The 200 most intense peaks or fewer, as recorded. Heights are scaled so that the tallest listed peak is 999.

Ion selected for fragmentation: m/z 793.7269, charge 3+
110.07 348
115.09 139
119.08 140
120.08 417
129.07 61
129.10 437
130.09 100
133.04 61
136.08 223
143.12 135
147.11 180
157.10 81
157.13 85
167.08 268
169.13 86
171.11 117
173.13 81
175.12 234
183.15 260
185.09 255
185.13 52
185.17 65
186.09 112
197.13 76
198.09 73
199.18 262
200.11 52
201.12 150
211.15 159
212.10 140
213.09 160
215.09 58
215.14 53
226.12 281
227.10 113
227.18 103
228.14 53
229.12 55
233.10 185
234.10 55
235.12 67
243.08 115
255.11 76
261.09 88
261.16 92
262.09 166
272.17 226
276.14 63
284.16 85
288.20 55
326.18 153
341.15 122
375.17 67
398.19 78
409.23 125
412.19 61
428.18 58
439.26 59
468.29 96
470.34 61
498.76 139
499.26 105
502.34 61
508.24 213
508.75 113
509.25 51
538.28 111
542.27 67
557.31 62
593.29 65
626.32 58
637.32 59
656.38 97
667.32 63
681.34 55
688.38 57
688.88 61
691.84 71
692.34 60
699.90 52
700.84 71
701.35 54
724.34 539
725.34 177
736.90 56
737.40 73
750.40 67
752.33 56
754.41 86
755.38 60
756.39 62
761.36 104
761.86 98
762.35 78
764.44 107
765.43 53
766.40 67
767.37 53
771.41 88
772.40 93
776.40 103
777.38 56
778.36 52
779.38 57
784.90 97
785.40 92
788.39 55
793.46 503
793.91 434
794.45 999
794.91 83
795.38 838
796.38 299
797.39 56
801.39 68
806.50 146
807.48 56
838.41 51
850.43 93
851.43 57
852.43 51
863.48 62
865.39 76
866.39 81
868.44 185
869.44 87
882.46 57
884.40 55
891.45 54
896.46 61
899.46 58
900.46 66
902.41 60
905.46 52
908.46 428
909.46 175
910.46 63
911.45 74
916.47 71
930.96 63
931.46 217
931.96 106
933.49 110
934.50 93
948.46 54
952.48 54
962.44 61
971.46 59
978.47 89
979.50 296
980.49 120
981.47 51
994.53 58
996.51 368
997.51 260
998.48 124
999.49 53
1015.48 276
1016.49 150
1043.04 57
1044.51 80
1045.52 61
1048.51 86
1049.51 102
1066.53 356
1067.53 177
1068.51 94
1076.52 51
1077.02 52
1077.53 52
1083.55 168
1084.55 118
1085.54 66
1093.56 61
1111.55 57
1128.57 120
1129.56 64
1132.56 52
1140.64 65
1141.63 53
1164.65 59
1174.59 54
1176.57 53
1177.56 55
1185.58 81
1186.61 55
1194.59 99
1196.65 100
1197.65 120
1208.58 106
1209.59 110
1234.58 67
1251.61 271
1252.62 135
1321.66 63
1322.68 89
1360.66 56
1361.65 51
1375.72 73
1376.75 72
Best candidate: LPDLSLDNM[Oxidation]IGQSAIAGEEHPR
Posterior probability: 99%
Also possible: n/a
Formula: C100H163N29O36S
Error: +2.2 ppm
Protein: WD repeat-containing protein 11 (WDR11, Q9BZH6)
Measured neutral mass: 2378.159 Da
Peak annotations: 175.12 [y1+], 272.17 [y2+], 409.23 [y3+], 538.28 [y4+], 667.32 [y5+], 724.34 [y6+], 795.38 [y7+], 398.19 [y7++], 908.46 [y8+], 979.50 [y9+], 1066.53 [y10+], 1194.59 [y11+], 1251.61 [y12+], 211.15 [b2+], 326.18 [b3+], 439.26 [b4+], 754.41 [b7+], 868.44 [b8+], 1015.48 [b9+], 1128.57 [b10+], 1185.58 [b11+], 777.38 [y7-H2O+], 778.36 [y7-NH3+], 1048.51 [y10-H2O+], 1049.51 [y10-NH3+], 1176.57 [y11-H2O+], 1177.56 [y11-NH3+], 1234.58 [y12-NH3+], 962.44 [y18-NH3++], 850.43 [b8-H2O+], 1111.55 [b10-NH3+], 183.15 [a2+], 772.40 [parent-CH4SO+++], 375.17 [NM[Oxidation]I internal], 110.07 [Imm-H], 725.34 [y6+ 13C], 796.38 [y7+ 13C], 797.39 [y7+ 13C2], 851.43 [b8-H2O+ 13C], 852.43 [b8-H2O+ 13C2], 869.44 [b8+ 13C], 909.46 [y8+ 13C], 910.46 [y8+ 13C2], 1016.49 [b9+ 13C], 1067.53 [y10+ 13C], 1129.56 [b10+ 13C], 1252.62 [y12+ 13C]

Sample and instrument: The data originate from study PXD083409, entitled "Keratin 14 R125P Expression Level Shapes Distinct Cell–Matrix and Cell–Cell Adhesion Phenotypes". Sample: Homo sapiens. Sample conditions: material: integrin adhesion complexes from keratinocytes; time: 72 h culture; extract: DTBP-crosslinked integrin adhesion complex isolation, in-gel trypsin digestion. The peptides come from proteins digested with trypsin. Measured on Q Exactive HF.